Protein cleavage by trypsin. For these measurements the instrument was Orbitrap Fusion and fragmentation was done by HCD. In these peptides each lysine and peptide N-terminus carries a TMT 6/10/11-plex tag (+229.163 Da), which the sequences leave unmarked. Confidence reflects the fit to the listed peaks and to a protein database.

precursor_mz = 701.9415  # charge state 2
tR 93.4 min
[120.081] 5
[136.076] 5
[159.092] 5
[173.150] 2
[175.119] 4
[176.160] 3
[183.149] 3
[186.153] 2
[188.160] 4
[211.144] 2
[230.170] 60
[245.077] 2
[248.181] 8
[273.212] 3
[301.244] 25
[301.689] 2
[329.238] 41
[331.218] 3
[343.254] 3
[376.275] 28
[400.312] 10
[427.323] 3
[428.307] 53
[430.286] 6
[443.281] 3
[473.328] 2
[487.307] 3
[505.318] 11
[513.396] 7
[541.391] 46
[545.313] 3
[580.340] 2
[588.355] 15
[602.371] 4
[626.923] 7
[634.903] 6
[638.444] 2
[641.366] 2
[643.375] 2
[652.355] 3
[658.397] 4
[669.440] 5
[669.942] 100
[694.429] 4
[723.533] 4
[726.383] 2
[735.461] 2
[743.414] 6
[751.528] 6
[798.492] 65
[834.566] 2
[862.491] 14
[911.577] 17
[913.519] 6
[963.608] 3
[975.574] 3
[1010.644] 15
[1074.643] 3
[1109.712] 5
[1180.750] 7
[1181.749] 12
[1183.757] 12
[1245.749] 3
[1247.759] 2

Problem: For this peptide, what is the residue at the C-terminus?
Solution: Lysine, symbol K.

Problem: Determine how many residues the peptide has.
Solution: Length: 8 residues.

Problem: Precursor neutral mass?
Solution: 1401.868 Da, found by subtracting 1.00728 from the m/z and multiplying the difference by 2.

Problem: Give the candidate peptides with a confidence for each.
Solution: VVLPLM[Oxidation]EK (prob. 99%)

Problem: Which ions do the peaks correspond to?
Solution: 376.275 (y1+), 505.318 (y2+), 652.355 (y3+), 862.491 (y5+), 975.574 (y6+), 1074.643 (y7+), 329.238 (b1+), 428.307 (b2+), 541.391 (b3+), 638.444 (b4+), 751.528 (b5+), 487.307 (y2-H2O+), 588.355 (y3-CH4SO+), 798.492 (y5-CH4SO+), 911.577 (y6-CH4SO+), 1010.644 (y7-CH4SO+), 834.566 (b6-CH4SO+), 963.608 (b7-CH4SO+), 301.244 (a1+), 400.312 (a2+), 513.396 (a3+), 723.533 (a5+), 669.942 (p-CH4SO++), 230.170 (whole tag)

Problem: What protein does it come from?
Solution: Ryanodine receptor (RyR, Q24498), residues 3106 to 3113.